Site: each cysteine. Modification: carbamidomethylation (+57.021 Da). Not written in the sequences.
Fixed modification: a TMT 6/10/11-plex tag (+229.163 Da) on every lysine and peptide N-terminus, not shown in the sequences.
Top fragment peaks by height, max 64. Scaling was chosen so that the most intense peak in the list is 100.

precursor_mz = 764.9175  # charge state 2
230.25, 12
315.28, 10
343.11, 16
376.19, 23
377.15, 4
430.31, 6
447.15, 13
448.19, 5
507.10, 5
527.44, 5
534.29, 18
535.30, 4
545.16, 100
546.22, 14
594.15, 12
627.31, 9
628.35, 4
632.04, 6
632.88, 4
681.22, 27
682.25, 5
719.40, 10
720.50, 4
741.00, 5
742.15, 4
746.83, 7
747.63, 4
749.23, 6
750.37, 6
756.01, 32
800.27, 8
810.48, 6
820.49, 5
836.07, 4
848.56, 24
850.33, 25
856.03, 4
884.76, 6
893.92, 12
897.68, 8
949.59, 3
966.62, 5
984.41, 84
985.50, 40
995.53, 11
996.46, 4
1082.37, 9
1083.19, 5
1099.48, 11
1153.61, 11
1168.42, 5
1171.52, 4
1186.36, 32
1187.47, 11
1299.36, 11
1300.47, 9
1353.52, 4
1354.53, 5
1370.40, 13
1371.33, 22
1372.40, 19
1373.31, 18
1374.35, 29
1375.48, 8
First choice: ISN[Deamidated]SSEFSAK
Certainty: firm, 99%
Modifications: deamidation on N3; Mass error: +1.2 ppm; Share of listed intensity explained: 64%; Backbone bonds with an ion: 8 of 9; Observed mass: 1527.820 Da
Fragment annotation: 315.28 = a1; 343.11 = b1; 376.19 = y1; 377.15 = y1 iso1; 447.15 = y2; 448.19 = y2 iso1; 534.29 = y3; 535.30 = y3 iso1; 545.16 = b3; 546.22 = b3 iso1; 594.15 = y9 2+; 681.22 = y4; 682.25 = y4 iso1; 719.40 = b5; 720.50 = b5 iso1; 756.01 = prec-H2O 2+; 810.48 = y5; 848.56 = b6; 984.41 = y7; 985.50 = y7 iso1; 995.53 = b7; 996.46 = b7 iso1; 1082.37 = b8; 1083.19 = b8 iso1; 1099.48 = y8; 1153.61 = b9; 1168.42 = y9-H2O; 1186.36 = y9; 1187.47 = y9 iso1

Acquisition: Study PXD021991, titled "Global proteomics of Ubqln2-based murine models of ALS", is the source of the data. The study covers Homo sapiens and Mus musculus. The sample: material: hippocampus; tmt channels: Ubqln2 knockout and wild type littermates mixed; method: TMT10-plex SPS-MS3, Orbitrap Fusion; fraction: 4. Peptides were generated by digestion with trypsin. The fragments were produced by CID. Expect fragment mass errors of up to 0.5 m/z.